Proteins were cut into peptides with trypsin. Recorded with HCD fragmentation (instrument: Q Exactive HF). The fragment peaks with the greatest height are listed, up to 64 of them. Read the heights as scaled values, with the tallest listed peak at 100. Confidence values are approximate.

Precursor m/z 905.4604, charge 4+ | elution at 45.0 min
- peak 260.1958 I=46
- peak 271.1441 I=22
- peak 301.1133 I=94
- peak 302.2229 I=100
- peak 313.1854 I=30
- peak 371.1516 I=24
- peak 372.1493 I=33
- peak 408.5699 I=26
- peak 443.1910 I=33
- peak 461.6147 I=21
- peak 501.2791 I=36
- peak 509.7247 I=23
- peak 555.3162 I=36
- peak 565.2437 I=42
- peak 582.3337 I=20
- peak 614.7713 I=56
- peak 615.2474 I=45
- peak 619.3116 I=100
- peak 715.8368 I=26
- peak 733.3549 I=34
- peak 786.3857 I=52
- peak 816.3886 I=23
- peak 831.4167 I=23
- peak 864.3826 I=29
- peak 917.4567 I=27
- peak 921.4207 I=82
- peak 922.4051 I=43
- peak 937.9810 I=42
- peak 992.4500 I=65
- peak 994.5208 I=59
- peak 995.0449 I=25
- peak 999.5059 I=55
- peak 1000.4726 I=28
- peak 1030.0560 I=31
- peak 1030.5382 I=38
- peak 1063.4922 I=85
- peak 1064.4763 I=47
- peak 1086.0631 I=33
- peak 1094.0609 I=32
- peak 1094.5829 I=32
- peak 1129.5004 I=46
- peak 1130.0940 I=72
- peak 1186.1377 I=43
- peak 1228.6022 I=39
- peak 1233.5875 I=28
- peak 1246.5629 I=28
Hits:
* ANDAAGDGTTTATVLAQAIITEGLKAVAAGMNPM(+15.99)DLK picked at isotope +2 | 0.60
* ANDAAGDGTTTATVLAQAIITEGLKAVAAGMNP(+15.99)MDLK picked at isotope +2 | 0.30
Measured neutral mass: 3617.812 Da (M+2 peak)
Identified fragments, taking the likeliest candidate:
* 260.1958 = y2
* 619.3116 = y5
* 733.3549 = y6
* 864.3826 = y7
* 921.4207 = y8
* 992.4500 = y9
* 1063.4922 = y10
* 1233.5875 = y12
* 937.9810 = y18^2+
* 994.5208 = y19^2+
* 1030.0560 = y20^2+
* 1094.0609 = y21^2+
* 1186.1377 = y23^2+
* 301.1133 = b3
* 372.1493 = b4
* 443.1910 = b5
* 615.2474 = b7
* 1246.5629 = b14
* 555.3162 = y5-CH4SO
* 313.1854 = internal LAQ